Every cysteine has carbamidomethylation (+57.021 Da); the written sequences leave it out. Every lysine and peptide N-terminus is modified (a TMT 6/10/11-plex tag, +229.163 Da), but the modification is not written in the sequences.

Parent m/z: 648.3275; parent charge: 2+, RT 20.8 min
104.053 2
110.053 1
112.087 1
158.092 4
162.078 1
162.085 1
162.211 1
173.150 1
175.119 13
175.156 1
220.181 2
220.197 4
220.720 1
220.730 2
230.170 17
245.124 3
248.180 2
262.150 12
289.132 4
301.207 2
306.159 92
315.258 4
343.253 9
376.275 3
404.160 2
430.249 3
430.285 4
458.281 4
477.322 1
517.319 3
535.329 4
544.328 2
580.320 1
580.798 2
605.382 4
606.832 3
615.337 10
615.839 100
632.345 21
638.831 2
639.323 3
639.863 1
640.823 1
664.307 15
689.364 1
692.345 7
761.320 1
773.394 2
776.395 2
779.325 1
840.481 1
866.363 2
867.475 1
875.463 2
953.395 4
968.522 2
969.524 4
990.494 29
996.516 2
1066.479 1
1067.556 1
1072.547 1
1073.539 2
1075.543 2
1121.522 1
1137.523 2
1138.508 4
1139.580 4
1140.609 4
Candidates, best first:
1) LSSN[Deamidated]GSVDMR (99%)
Mods: deamidation on N4
Molecular formula: C49[13C]4H91N14[15N]O20S
Error: +1.1 ppm
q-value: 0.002
Measured neutral mass: 1294.640 Da
Residues the ladder does not order: none
Annotation: 104.053 = Imm-M, 112.087 = Imm-R-NH3, 158.092 = y1-NH3, 175.119 = y1, 230.170 = tag ion, 289.132 = y2-NH3, 306.159 = y2, 315.258 = a1, 343.253 = b1, 404.160 = y3-NH3, 430.285 = b2, 517.319 = b3, 632.345 = b4, 639.323 = p-H2O++, 664.307 = y6, 689.364 = b5, 761.320 = y7-H2O, 776.395 = b6, 779.325 = y7, 866.363 = y8, 875.463 = b7, 953.395 = y9, 990.494 = b8, 1121.522 = b9

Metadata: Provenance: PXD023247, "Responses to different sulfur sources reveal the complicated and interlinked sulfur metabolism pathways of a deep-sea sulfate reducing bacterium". Taxon: Oceanidesulfovibrio marinus. Digested with trypsin. How were the spectra acquired? On Q Exactive Plus, using HCD.